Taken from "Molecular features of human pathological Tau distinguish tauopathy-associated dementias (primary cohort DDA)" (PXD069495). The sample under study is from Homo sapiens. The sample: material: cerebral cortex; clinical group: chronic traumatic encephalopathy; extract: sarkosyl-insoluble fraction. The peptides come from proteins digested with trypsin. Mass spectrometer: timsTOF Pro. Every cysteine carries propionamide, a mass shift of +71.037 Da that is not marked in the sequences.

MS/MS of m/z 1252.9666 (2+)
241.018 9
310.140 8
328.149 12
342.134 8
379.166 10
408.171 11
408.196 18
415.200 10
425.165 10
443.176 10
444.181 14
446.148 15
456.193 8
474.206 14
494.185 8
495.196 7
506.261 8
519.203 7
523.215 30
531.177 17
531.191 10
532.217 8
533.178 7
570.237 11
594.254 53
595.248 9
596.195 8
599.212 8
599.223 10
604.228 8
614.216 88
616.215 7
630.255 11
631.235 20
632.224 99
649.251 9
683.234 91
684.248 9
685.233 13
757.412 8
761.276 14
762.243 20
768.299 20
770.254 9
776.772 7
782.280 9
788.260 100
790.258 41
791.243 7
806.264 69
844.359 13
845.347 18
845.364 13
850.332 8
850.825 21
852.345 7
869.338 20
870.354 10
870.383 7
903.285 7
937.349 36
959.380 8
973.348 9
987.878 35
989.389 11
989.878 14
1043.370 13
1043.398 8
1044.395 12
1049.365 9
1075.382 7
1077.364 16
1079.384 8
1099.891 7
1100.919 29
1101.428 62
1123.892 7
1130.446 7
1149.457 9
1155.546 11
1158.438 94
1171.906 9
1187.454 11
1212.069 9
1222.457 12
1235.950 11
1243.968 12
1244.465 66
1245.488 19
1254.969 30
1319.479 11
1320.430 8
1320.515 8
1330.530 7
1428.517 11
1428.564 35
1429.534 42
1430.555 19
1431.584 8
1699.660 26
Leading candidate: (ac)-M(ox)DPETCPCPSGGSCTCADSCK - 99%
Monoisotopic mass: 2503.9092 Da | Precursor error: +3.8 ppm | Cleavages seen: 15 of 20 | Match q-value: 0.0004 | From protein: Metallothionein-3 (MT3, P25713) | Protein's organism: Homo sapiens | Stretches of unproven order: P3-E4, P7-C8, P9-S10, S19-K21
Peak identities: 310.140: PET-H2O internal; 328.149: PET internal; 408.196: y3; 443.176: DPET internal; 456.193: PCPS internal; 523.215: y4; 531.177: b4; 570.237: PCPSGG internal; 594.254: y5; 604.228: a5; 614.216: b5-H2O; 632.224: b5; 768.299: y6; 788.260: b6-H2O; 806.264: b6; 850.332: y15 2+; 869.338: y7; 937.349: y16 2+; 987.878: y17 2+; 1043.398: y8; 1077.364: b8; 1100.919: y19 2+; 1101.428: y19 2+ M+1; 1130.446: y9; 1158.438: y20 2+; 1187.454: y10; 1243.968: parent-H2O 2+; 1244.465: y11; 1428.564: y13; 1699.660: y15